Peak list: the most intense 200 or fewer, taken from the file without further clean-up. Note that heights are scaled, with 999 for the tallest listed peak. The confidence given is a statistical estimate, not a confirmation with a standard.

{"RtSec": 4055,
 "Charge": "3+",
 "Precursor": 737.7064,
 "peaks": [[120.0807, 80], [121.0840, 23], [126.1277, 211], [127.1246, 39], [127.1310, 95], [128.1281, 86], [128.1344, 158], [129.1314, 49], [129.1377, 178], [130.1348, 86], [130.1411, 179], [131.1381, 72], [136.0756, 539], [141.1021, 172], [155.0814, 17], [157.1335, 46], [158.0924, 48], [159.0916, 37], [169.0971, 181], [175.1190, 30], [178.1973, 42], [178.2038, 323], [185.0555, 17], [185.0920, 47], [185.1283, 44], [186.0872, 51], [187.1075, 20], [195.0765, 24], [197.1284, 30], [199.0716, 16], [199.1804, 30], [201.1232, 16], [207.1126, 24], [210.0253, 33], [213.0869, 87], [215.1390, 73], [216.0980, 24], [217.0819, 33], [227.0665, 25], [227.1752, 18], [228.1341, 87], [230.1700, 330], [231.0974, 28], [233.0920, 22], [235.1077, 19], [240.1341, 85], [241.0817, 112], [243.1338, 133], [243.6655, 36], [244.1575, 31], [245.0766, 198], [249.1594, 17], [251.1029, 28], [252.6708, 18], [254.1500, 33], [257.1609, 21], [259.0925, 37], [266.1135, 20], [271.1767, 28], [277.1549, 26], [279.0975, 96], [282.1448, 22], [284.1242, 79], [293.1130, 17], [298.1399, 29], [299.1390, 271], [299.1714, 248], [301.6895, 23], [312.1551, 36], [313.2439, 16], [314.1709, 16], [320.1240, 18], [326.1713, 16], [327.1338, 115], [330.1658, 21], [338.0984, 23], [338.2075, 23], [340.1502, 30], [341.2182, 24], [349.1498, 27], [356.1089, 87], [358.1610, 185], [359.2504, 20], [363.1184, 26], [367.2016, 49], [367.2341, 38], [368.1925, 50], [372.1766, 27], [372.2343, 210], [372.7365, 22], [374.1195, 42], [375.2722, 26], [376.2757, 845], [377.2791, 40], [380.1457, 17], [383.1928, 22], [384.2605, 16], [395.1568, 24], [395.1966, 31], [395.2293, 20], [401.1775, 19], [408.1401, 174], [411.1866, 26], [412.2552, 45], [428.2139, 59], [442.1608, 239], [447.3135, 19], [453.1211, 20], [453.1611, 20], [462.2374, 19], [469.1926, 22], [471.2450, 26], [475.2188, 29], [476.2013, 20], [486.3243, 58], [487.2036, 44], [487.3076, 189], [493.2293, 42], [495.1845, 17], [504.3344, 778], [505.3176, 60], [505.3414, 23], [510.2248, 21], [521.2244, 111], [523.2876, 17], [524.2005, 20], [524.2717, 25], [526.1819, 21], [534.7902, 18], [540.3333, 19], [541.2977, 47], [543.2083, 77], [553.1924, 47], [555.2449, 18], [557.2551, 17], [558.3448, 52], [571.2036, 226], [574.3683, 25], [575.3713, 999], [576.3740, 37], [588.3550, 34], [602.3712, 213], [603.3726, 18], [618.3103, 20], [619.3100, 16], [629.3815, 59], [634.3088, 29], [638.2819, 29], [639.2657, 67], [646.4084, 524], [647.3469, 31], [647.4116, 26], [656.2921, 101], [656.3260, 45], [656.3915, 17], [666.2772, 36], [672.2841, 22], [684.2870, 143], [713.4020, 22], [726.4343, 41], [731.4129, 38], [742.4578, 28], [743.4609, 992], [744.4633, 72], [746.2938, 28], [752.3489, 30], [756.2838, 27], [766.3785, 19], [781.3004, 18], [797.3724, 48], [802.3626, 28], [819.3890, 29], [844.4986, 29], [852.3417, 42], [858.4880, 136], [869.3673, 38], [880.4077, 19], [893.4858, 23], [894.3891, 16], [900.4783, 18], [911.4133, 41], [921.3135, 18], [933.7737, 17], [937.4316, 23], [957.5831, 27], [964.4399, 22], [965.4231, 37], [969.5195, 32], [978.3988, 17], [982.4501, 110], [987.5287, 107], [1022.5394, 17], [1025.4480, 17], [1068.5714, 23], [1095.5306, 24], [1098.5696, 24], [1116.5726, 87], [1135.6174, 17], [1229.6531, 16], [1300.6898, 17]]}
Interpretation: YYDEIINALEEDPAAQK[TMT6plex], probability 0.99
Mods: a TMT 6/10/11-plex tag on K17
Chemical formula: C96[13C]4H152N21[15N]O34
Precursor mass error: +1.3 ppm
Cleavages seen: 15 of 16
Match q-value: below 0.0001
Measured neutral mass: 2210.097 Da
Order taken from the database: none
Ion assignments: reporter ion 126.1277; reporter ion 127.1246; reporter ion 127.1310; reporter ion 128.1281; reporter ion 128.1344; reporter ion 129.1314; reporter ion 129.1377; reporter ion 130.1348; reporter ion 130.1411; reporter ion 131.1381; imm. Y 136.0756; internal PA-CO 141.1021; internal AL-CO 157.1335; internal NA-CO 158.0924; internal PA 169.0971; internal DP-CO 185.0920; internal AL 185.1283; internal NA 186.0872; internal II-CO 199.1804; internal DP 213.0869; internal EI-CO 215.1390; internal DE-CO 217.0819; internal DE-H2O 227.0665; internal II 227.1752; internal IN 228.1341; tag ion 230.1700; internal EE-CO 231.0974; internal PAA 240.1341; internal EE-H2O 241.0817; internal EI 243.1338; y2-NH3 2+ 244.1575; internal DE 245.0766; internal YD-CO 251.1029; y2 2+ 252.6708; internal EE 259.0925; internal YD 279.0975; internal DPA 284.1242; a2 299.1390; internal INA 299.1714; internal ALE 314.1709; b2 327.1338; internal DEI-H2O 340.1502; internal IIN 341.2182; internal EED-H2O 356.1089; internal DEI 358.1610; y1-NH3 359.2504; internal PAAQ 368.1925; internal LEE 372.1766; y5 2+ 372.2343; y5 2+ 13C 372.7365; internal EED 374.1195; y1 376.2757; y1 13C 377.2791; internal YDE 408.1401; internal IINA 412.2552; internal NALE 428.2139; b3 442.1608; internal DEII 471.2450; y2-H2O 486.3243; internal LEED 487.2036; y2-NH3 487.3076; y2 504.3344; y2 13C 505.3414; internal YDEI 521.2244; a4 543.2083; b4-H2O 553.1924; y3-NH3 558.3448; b4 571.2036; y3 575.3713; y3 13C 576.3740; y4-NH3 629.3815; y4 646.4084; y4 13C 647.4116; a5 656.2921; b5-H2O 666.2772; b5 684.2870; y5-NH3 726.4343; y5 743.4609; y5 13C 744.4633; b6 797.3724; y6 858.4880; b7-NH3 894.3891; b7 911.4133; b8-H2O 964.4399; b8-NH3 965.4231; y7-H2O 969.5195; b8 982.4501; y7 987.5287; b9 1095.5306; y8-H2O 1098.5696; y8 1116.5726; y9 1229.6531; y10 1300.6898

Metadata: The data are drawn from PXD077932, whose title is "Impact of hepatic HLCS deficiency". Taxon: Mus musculus. Conditions of this sample: run type: fraction series; material: liver; genotype: Hlcs floxed; time: 24 h fasted; tmt mix: eGFP-injected control and iCre-injected Hlcs liver knockout; fraction: 20. Enzyme: trypsin. The instrument was Orbitrap Fusion Lumos, and the fragmentation method was HCD.